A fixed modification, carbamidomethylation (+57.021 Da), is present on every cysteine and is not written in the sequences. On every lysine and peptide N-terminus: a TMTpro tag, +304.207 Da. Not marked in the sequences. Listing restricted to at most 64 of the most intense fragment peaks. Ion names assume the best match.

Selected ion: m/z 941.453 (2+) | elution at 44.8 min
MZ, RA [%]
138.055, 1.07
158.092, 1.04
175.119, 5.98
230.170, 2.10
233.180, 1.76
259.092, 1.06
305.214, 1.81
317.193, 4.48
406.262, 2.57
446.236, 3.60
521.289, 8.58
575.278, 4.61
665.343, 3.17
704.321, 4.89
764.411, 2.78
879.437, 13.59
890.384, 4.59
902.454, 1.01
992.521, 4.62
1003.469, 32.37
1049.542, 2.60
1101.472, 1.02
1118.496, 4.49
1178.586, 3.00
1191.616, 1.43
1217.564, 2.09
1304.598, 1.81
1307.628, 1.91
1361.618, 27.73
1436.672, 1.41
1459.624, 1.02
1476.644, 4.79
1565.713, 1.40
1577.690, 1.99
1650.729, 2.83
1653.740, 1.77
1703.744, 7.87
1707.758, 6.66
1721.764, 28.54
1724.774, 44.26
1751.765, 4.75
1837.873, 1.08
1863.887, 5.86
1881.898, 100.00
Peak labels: 1881.898 [precursor], 1003.469 [y9], 1361.618 [y13], 879.437 [b6], 521.289 [b2], 175.119 [y1], 704.321 [y6], 1476.644 [y14], 992.521 [b7], 575.278 [y5], 890.384 [y8], 1118.496 [y10], 317.193 [y3], 446.236 [y4], 665.343 [b4], 1178.586 [b9], 764.411 [b5], 1049.542 [b8], 406.262 [b1], 1217.564 [y11], 1307.628 [b10], 305.214 [cleaved tag], 1304.598 [y12], 1436.672 [b11], 1565.713 [b12], 259.092 [internal EE], 158.092 [y1-NH3], 1459.624 [y14-NH3], 1101.472 [y10-NH3]
Leading candidate: TN(deam)GSVDLGEEEEAAR (confidence 0.99)
Modifications: deamidation on N2 | Molecular formula: C70[13C]7H125N19[15N]2O33 | Theoretical neutral mass: 1880.8924 Da | Backbone bonds with an ion: 13 of 14 | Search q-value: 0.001 | Protein's organism: Rattus norvegicus

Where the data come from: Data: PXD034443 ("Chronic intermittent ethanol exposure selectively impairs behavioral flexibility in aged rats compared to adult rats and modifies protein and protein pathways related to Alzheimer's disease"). The analysed material came from Rattus norvegicus. Enzyme: trypsin. The experiment used Q Exactive HF as its mass spectrometer.